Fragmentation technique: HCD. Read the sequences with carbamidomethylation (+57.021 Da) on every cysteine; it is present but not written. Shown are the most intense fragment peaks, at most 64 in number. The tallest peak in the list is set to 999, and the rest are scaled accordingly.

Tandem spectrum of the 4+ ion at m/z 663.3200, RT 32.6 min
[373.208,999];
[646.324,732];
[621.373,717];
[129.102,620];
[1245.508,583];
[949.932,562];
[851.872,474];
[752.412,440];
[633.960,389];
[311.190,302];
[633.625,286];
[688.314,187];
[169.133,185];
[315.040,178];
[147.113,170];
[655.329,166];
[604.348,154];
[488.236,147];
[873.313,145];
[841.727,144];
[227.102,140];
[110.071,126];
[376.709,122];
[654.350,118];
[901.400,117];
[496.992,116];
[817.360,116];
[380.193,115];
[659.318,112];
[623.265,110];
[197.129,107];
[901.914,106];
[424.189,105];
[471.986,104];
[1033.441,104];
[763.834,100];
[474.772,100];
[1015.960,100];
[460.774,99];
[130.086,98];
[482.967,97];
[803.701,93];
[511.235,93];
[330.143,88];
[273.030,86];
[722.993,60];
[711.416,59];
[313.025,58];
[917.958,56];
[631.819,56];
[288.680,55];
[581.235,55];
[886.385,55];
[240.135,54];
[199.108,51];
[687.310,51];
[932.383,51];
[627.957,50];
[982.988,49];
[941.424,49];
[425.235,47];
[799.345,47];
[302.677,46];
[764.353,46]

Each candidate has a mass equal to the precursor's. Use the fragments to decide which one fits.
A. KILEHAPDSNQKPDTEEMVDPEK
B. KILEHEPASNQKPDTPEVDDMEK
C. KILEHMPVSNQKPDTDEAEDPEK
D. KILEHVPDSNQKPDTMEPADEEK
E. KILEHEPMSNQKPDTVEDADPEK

C, i.e. KILEHMPVSNQKPDTDEAEDPEK.

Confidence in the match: high, 99%
Assigned peaks:
y1	147.113
y3	373.208
y4	488.236
y6	688.314
y7	817.360
y8	932.383
y9	1033.441
y11	1245.508
y11++	623.265
y12++	687.310
y15++	851.872
y16++	901.400
y17++	949.932
y17+++	633.625
y19+++	722.993
y21+++	803.701
b5	621.373
b5++	311.190
b6	752.412
b6++	376.709
b7++	425.235
b8++	474.772
y1-H2O	129.102
y1-NH3	130.086
y7-H2O	799.345
y17-NH3++	941.424
b3-H2O++	169.133
b5-NH3	604.348
b5-NH3++	302.677
internal-PV	197.129
internal-PE-CO	199.108
internal-PE	227.102
internal-SNQ	330.143
internal-LEH	380.193
internal-LEHM	511.235
immonium H	110.071
y17+++ iso1	633.960